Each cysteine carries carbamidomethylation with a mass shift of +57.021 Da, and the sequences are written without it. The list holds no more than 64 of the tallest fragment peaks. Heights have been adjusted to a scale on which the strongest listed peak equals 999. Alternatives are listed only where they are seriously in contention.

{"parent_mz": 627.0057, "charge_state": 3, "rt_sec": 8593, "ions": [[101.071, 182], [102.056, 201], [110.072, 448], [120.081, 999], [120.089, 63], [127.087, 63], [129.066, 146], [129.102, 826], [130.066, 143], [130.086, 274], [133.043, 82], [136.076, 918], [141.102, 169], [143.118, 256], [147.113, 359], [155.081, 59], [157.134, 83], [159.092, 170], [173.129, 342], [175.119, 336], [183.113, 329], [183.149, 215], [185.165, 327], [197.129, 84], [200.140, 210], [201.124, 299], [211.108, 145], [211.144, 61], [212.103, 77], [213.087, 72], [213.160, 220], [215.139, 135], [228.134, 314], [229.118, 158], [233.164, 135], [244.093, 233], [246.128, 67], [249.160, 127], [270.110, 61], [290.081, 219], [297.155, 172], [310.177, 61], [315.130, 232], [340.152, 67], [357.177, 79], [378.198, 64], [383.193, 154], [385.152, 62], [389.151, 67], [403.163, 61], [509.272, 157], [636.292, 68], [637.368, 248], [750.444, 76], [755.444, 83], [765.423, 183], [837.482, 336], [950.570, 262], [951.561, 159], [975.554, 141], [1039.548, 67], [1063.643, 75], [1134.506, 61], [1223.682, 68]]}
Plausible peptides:
#1 INEAVECLLSLKAQYK (confidence 99%)
Modified residues: only the fixed ones
Chemical formula: C83H139N21O26S
Taxon: Homo sapiens
Neutral mass: 1877.995 Da
Identified fragments: 101.071 [imm. Q] | 102.056 [imm. E] | 129.102 [y1-H2O] | 130.086 [y1-NH3] | 133.043 [imm. C(cam)] | 136.076 [imm. Y] | 147.113 [y1] | 200.140 [a2] | 211.108 [b2-NH3] | 228.134 [b2] | 310.177 [y2] | 315.130 [int. NEA] | 340.152 [b3-NH3] | 357.177 [b3] | 385.152 [int. ECL-H2O] | 389.151 [int. VEC] | 403.163 [int. ECL] | 509.272 [y4] | 637.368 [y5] | 750.444 [y6] | 837.482 [y7] | 950.570 [y8] | 1063.643 [y9] | 1223.682 [y10]

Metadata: Sample source (organism): Homo sapiens. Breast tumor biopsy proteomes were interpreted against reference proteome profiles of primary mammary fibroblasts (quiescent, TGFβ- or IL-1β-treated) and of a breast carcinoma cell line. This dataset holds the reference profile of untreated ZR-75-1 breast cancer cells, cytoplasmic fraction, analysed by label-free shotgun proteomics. Cleavage enzyme: trypsin. The spectra were recorded with HCD fragmentation.